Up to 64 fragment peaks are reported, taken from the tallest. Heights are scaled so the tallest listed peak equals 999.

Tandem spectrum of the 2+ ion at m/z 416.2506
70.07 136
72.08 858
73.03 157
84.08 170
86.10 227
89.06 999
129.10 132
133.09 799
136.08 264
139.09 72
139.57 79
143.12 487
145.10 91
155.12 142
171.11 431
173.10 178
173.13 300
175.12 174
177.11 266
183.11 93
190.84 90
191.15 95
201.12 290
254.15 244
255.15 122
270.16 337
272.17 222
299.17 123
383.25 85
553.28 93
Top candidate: none found
Observed mass: 830.487 Da

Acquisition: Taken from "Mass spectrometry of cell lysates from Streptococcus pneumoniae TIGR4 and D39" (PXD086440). The study's record names Streptococcus pneumoniae TIGR4 and Streptococcus pneumoniae D39. Protease used: trypsin. How were the spectra acquired? On Q Exactive HF, using HCD.